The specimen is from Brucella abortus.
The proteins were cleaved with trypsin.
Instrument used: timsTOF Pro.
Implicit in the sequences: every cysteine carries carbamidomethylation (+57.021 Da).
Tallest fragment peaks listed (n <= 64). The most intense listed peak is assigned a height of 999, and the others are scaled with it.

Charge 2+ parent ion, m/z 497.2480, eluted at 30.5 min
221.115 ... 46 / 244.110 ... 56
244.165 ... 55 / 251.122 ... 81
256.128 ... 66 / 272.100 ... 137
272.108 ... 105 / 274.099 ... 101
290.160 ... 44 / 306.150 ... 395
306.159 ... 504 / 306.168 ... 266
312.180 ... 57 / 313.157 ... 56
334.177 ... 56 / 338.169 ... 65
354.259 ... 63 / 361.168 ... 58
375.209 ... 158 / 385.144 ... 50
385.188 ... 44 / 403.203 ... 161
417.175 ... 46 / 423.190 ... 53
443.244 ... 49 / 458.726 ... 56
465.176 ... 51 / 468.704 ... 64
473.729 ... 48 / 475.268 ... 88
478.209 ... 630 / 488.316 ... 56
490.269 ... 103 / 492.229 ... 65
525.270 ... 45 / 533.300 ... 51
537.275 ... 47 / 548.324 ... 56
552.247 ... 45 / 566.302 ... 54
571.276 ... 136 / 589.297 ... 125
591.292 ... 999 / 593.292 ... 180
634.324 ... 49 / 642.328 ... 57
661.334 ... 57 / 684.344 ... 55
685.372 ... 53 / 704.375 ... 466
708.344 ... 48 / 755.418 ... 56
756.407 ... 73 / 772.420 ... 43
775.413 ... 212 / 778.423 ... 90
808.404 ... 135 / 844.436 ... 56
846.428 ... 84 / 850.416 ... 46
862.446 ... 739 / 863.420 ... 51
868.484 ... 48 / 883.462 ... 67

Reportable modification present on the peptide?
No modification to report.

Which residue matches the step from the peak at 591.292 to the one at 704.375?
The gap is 113.083, which matches leucine or isoleucine (L/I), residue mass 113.084.

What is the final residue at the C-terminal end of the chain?
Arginine, R.

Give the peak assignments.
306.159 is y2; 478.209 is y4; 591.292 is y5; 704.375 is y6; 775.413 is y7; 862.446 is y8; 403.203 is b4; 844.436 is y8-H2O; 272.108 is b3-H2O; 385.188 is b4-H2O

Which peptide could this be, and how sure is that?
MSALIGDMR (confident)